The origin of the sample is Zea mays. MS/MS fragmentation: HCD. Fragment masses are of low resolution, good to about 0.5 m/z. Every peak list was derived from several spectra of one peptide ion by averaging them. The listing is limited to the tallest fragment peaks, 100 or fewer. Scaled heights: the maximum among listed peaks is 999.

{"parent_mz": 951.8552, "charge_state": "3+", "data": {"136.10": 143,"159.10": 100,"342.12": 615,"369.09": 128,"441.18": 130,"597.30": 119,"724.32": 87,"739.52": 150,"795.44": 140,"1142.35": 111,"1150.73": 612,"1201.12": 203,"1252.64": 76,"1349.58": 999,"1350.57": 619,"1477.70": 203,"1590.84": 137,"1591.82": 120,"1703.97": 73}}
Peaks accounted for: 724.32 [y6+], 795.44 [y7+ +A], 1252.64 [y11+], 1349.58 [y12+ +P], 1477.70 [y13+ +K], 739.52 [y13++], 1590.84 [y14+ +L], 1703.97 [y15+ +L], 342.12 [b3+ +LDI], 1142.35 [y21-NH3++], 1150.73 [b11+ or y21++], 136.10 [imm(Y)], 159.10 [imm(W)], 1350.57 [y12+ M+1], 1591.82 [y14+ M+1]
Top hit: LDILVNNAALLLLKPAAEWAAEDYAR, fairly high
PTMs: none
Molecular formula: C131H209N33O38
Stretches of unproven order: L1-I3, L4-L11, A16-W19, A21-R26